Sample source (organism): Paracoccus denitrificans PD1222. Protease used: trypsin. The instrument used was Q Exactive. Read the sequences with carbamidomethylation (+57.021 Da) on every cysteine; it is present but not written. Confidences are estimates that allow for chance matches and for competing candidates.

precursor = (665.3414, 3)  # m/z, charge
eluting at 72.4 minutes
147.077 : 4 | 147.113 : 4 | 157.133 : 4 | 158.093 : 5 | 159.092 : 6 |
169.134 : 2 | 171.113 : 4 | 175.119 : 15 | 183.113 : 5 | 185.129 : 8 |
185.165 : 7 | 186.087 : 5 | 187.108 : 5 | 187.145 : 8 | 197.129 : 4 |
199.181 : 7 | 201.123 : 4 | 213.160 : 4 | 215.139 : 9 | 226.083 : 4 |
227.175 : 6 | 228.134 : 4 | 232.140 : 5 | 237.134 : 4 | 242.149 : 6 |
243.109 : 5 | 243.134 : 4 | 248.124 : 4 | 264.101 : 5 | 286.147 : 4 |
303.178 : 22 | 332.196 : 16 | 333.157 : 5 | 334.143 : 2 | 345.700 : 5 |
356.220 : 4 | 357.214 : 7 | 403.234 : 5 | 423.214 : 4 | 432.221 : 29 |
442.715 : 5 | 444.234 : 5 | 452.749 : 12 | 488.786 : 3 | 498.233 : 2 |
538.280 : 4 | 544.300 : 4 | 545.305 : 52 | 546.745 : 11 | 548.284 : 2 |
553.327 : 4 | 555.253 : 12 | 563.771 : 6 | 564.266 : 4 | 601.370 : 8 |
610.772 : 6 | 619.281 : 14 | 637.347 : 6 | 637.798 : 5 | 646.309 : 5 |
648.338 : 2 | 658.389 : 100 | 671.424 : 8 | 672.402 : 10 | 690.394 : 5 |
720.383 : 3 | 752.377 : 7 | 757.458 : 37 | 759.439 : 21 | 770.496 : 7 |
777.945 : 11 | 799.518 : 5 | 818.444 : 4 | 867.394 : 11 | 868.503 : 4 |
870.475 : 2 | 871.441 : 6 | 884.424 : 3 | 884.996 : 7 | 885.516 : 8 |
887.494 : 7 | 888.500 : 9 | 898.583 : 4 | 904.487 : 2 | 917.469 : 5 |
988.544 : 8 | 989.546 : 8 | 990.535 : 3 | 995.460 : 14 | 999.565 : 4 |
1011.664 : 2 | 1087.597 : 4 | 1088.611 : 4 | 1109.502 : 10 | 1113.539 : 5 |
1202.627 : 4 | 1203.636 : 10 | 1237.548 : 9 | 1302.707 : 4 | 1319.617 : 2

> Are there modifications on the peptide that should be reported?
None to report.

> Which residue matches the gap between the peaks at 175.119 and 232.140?
The match is glycine (G): gap 57.021, residue mass 57.021.

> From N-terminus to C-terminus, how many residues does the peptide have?
Residues: 17.

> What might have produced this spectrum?
LTWHVDDQNQVLLEAGR
Estimated probability: 99%
Could also be: none in contention

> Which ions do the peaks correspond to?
658.389	y6
545.305	y5
757.458	y7
432.221	y4
303.178	y3
175.119	y1
619.281	b10^2
995.460	b8
555.253	b9^2
546.745	b9-NH3^2
867.394	b7
1109.502	b9
215.139	b2
187.145	a2
885.516	y8
185.165	int(VL-CO)
752.377	b6
199.181	int(LL-CO)
637.347	b5
227.175	int(LL)
610.772	b10-NH3^2
159.092	immonium W
158.093	y1-NH3
243.109	int(QN)
232.140	y2
228.134	int(QV)
538.280	b4
197.129	b2-H2O
243.134	int(LE)
356.220	int(LLE)
237.134	int(HV)
999.565	y9
423.214	int(WHV)
213.160	int(VL)
498.233	b8^2
Probably mixed in: KLDPVHVDVTQSAAELIR (3+, m/z 664.37): b3 357.214, y5 601.370, y6 672.402, b6 690.394, y7 759.439, y8 887.494, b8 904.487, y9 988.544